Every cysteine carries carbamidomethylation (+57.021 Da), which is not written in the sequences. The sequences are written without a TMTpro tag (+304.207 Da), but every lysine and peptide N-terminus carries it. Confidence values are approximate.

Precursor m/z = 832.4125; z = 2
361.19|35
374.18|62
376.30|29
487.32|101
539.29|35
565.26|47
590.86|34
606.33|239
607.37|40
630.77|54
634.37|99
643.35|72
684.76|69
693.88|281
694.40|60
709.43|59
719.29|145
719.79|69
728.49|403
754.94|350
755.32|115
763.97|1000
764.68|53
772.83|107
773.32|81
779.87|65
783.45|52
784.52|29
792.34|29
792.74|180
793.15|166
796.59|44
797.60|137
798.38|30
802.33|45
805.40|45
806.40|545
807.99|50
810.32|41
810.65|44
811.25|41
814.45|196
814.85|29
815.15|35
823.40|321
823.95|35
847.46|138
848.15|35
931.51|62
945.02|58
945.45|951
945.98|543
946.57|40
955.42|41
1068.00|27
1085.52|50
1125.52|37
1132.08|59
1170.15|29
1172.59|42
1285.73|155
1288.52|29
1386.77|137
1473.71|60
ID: AYGLTCDSLTSAT 90%
Calculated mass: 1662.8095 Da
Mass error: +0.5 ppm
Source protein: FAD-linked oxidoreductase family (KY5_3818, A0A291QBF2)
Species: Streptomyces formicae
Precursor neutral mass: 1662.810 Da
Labelled peaks:
361.19  y4-H2O
376.30  b1
539.29  b2
694.40  y7
709.43  b4
792.74  b5-H2O
810.65  b5
823.40  p-H2O++
955.42  y9
1085.52  b7
1125.52  y11
1172.59  b8
1285.73  b9
1288.52  y12
1386.77  b10
1473.71  b11

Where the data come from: Sample source (organism): Streptomyces formicae. The proteins had been digested by trypsin. MS2 spectra: CID, acquired on Orbitrap Eclipse. Fragments were measured at unit resolution, so match them within 0.5 m/z.